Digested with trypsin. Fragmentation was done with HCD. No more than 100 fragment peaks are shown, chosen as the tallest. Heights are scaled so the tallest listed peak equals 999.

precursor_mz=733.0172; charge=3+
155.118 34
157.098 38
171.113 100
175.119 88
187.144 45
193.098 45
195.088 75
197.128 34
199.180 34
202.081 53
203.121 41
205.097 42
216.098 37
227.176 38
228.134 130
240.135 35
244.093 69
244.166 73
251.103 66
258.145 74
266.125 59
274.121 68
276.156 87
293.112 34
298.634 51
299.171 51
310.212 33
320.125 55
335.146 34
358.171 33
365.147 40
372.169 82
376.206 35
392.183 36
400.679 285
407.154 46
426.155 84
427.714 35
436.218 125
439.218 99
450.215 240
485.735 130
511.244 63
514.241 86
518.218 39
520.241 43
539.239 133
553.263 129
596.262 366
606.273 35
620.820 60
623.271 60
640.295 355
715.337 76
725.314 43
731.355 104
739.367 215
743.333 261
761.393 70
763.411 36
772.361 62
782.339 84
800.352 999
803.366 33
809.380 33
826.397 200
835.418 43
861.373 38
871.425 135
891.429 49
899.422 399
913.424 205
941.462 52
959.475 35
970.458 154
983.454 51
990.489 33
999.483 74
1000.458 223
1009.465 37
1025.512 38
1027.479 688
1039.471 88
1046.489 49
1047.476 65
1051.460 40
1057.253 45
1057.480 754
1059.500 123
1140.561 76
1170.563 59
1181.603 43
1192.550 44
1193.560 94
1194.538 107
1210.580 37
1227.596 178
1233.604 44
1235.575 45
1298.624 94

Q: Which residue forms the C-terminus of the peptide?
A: Lysine (K)

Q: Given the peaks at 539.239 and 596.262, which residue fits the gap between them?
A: Observed difference: 57.023. Matching residue: glycine (G). Residue mass: 57.021.

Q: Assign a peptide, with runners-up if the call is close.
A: HGAC[Carbamidomethyl]LGFGVAGLGSSSVSNYEK
Estimated probability: 99%
Not ruled out: nothing close

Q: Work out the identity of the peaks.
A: b(8) 800.352; y(10) 1057.480; b(11) 1027.479; b(9) 899.422; b(6) 596.262; y(5) 640.295; b(8)++ 400.679; b(7) 743.333; b(9)++ 450.215; y(9) 1000.458; y(6) 739.367; y(8) 913.424; y(7) 826.397; y(12) 1227.596; b(10) 970.458; a(9) 871.425; b(5) 539.239; internal GVA 228.134; b(10)++ 485.735; y(4) 553.263; internal LG 171.113; y(3) 439.218; y(13) 1298.624; y(10)-H2O 1039.471; y(2) 276.156; b(11)++ 514.241; b(8)-H2O 782.339; b(4) 426.155; b(7)++ 372.169; a(7) 715.337; b(12) 1140.561; b(2) 195.088; a(11) 999.483; y(2)-H2O 258.145; internal C[Carbamidomethyl]L 274.121; a(5) 511.244; a(8) 772.361; y(5)-NH3 623.271; y(11) 1170.563; b(3) 266.125; internal SN 202.081; internal AGLG 299.171; b(6)++ 298.634; internal NYE 407.154; y(10)-H2O++ 520.241; b(7)-H2O 725.314; internal GF 205.097; internal SNY 365.147; internal GV 157.098; b(11)-H2O 1009.465; internal YE 293.112

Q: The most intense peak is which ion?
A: Ion b(8) is the peak at m/z 800.352: the first 8 residues (HGACLGFG), charge 1+.